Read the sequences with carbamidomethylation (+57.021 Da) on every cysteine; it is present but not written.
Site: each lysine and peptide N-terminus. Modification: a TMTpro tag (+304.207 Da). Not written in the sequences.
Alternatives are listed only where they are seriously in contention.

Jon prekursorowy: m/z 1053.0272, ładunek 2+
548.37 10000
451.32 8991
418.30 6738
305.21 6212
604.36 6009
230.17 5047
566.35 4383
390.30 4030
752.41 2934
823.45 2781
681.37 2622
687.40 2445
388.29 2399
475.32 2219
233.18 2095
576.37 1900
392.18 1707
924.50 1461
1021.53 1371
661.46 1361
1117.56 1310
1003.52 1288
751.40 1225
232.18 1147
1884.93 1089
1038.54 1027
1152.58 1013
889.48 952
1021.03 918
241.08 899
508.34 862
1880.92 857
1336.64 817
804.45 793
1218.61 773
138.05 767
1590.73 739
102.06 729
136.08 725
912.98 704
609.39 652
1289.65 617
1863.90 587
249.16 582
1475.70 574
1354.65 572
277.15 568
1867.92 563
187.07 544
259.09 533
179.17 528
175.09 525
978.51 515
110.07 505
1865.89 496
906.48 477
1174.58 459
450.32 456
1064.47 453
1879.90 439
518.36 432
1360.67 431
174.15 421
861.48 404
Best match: LGEM(+15.99)W(+15.99)NNTAADDK (probable)
PTMs: oxidation on M4 and oxidation on W5; Elemental formula: C77[13C]14H143N19[15N]4O31S; Theoretical neutral mass: 2104.0392 Da; Precursor error: +0.3 ppm; Backbone bonds with an ion: 12 of 12; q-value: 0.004; Observed mass: 2104.040 Da; Order taken from the database: none
Annotation: 102.06 imm E, 187.07 int(GE), 305.21 cleaved tag, 390.30 a1, 418.30 b1, 451.32 y1, 475.32 b2, 566.35 y2, 576.37 a3, 604.36 b3, 681.37 y3, 687.40 b4-CH4SO, 751.40 b4, 752.41 y4, 823.45 y5, 889.48 b5-CH4SO, 906.48 y6-H2O, 924.50 y6, 1003.52 b6-CH4SO, 1021.03 prec-CH4SO(2+), 1021.53 prec-CH4SO(2+) 13C, 1038.54 y7, 1117.56 b7-CH4SO, 1152.58 y8, 1218.61 b8-CH4SO, 1289.65 b9-CH4SO, 1354.65 y9, 1360.67 b10-CH4SO, 1475.70 b11-CH4SO, 1590.73 b12-CH4SO

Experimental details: Sample source (organism): Homo sapiens. PC3 cells treated with gemfibrozil or DMSO, heat-challenged at several temperatures, soluble proteins digested, TMT16 labelled and pooled per temperature, fractionated offline, analysed on a Q Exactive. Recorded for this sample: strain: PC3; fraction: 8. Proteins were subjected to digestion with trypsin. MS2 spectra: HCD, acquired on Q Exactive.